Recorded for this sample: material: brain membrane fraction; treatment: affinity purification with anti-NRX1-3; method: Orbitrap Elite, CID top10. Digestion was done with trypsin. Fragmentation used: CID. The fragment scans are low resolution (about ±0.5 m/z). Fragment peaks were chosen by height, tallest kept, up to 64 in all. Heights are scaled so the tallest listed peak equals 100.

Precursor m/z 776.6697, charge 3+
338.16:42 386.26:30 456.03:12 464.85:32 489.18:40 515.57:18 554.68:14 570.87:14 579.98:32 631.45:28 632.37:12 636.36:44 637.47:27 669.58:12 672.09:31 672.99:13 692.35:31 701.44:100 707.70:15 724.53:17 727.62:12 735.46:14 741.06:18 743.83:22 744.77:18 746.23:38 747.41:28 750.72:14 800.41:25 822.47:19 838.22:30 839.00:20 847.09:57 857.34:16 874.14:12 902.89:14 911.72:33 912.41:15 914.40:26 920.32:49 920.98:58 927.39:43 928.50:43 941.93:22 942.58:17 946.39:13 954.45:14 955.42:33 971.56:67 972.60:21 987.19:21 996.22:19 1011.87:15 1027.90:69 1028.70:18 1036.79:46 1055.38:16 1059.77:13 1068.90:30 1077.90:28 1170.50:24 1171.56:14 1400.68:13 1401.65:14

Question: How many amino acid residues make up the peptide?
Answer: Peptide length = 18 residues.

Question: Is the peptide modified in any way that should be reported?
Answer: Modified: yes (oxidation on M6 and trioxidation on C16).

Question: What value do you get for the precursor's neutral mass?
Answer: From (m/z − 1.00728) × 3 we get 2326.987 Da.

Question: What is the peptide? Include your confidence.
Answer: TQRPAM[+15.9949]VQTEDQYQFC[+47.9847]YR, strong, 85%

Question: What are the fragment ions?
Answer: y2+ (338.16) | b3+ (386.26) | b8++ (464.85) | y3+ (489.18) | b9++ (515.57) | b10-H2O++ (570.87) | b10++ (579.98) | y4+ (636.36) | b12++ or b6+ (701.44) | y5-H2O+ (746.23) | b7+ (800.41) | b14++ (847.09) | y14-H2O++ (914.40) | b15++ (920.32) | y6+ (927.39) | b8+ (928.50) | b16-H2O++ (987.19) | b16++ (996.22) | y7+ (1055.38) | b17++ (1077.90) | y8+ (1170.50) | y8+ M+1 (1171.56) | y10+ (1400.68) | b12+ (1401.65)

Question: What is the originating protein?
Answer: Receptor-type tyrosine-protein phosphatase delta (Ptprd, Q64487, Mus musculus), residues 1881 to 1898; it is shared, with other genes numbering 2.

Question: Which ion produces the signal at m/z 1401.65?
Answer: m/z 1401.65, ion b12+, the first 12 residues (TQRPAMVQTEDQ), charge 1+.

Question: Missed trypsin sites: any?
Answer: None were missed.

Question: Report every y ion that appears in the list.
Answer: y2, y3, y4, y6, y7, y8 and y10.